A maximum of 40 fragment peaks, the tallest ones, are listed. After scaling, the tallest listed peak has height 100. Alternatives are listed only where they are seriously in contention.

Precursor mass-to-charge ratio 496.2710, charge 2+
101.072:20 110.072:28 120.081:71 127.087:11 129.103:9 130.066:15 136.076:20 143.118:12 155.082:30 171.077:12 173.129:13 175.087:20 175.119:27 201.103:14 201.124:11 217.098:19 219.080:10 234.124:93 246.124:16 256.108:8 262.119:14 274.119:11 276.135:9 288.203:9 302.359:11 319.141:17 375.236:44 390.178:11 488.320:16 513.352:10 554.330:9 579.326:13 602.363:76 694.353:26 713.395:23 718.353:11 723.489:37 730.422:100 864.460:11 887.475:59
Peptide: NFQNISIR
How sure: secure
Mods: none; Formula: C43H70N14O13; Error: +2.8 ppm; Explained intensity: 55%; Cleavages seen: 6 of 7; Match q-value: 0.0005; Specificity: one end was not made by the enzyme
Assigned peaks: 175.12 y1, 288.20 y2, 375.24 y3, 488.32 y4, 602.36 y5, 730.42 y6, 262.12 b2, 390.18 b3, 713.40 y6-17, 234.12 a2, 173.13 IS-28 internal, 201.12 IS internal, 276.14 FQ internal, 101.07 imm Q, 120.08 imm F

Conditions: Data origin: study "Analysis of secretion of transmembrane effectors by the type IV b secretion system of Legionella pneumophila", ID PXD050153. Sample from Legionella pneumophila. The digest was prepared with trypsin. Instrument and fragmentation method: Q Exactive, HCD.